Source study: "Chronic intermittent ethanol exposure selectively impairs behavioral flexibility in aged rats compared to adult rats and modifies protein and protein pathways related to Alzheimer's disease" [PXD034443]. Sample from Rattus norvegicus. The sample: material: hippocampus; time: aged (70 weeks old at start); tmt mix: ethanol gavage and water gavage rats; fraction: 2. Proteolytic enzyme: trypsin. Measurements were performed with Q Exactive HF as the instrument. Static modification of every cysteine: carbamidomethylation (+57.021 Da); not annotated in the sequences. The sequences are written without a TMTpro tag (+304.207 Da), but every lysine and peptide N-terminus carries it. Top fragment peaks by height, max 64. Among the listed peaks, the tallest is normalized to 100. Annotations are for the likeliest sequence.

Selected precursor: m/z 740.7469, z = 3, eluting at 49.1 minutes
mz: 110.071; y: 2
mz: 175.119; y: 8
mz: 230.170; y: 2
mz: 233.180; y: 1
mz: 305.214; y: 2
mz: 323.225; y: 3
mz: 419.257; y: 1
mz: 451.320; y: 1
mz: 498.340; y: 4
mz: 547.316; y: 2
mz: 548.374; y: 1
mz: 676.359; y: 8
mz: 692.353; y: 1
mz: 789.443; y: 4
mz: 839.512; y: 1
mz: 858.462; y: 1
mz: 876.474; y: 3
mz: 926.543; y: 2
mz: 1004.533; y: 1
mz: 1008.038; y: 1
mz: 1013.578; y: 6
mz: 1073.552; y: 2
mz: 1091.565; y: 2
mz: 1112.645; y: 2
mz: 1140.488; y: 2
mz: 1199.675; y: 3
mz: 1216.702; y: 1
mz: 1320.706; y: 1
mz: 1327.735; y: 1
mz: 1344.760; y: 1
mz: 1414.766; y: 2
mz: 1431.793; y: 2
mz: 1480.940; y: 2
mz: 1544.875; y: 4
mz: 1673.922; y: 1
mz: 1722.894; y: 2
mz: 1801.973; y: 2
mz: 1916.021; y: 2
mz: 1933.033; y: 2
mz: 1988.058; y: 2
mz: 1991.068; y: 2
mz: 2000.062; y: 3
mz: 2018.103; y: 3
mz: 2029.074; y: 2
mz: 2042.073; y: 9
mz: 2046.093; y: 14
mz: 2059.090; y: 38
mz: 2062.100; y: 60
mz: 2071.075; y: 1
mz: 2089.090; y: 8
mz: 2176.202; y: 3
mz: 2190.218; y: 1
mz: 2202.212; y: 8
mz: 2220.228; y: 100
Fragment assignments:
ion	m/z
y(1) +R	175.119
y(4) +PLL	498.340
y(11)	1216.702
y(12) +Q	1344.760
y(13) +S	1431.793
y(14) +L	1544.875
y(15) +E	1673.922
y(16) +Q	1801.973
b(1) +N	419.257
b(2) +Q	547.316
b(3) +E	676.359
b(4) +L	789.443
b(5) +S	876.474
b(6) +Q	1004.533
b(7) +S	1091.565
b(13)	1722.894
b(15) +PL	1933.033
y(7)-NH3	839.512
y(8)-NH3	926.543
y(9)-NH3	1013.578
y(10)-NH3	1112.645
y(11)-NH3	1199.675
y(12)-NH3	1327.735
y(13)-NH3	1414.766
b(5)-H2O	858.462
b(7)-H2O	1073.552
b(15)-NH3	1916.021
b(16)-NH3	2029.074
precursor	2220.228
intact tag	305.214
First choice: NQELSQSVSSTTRPLLR (confidence 0.99)
Precursor mass error: -0.3 ppm
Explained intensity: 51%
Protein: TATA element modulatory factor 1 (Tmf1, A0A0G2JZ48)
Protein positions: 754-770
Organism: Rattus norvegicus
Neutral mass: 2219.219 Da
Order not shown by the fragments: V8-R13, P14-L15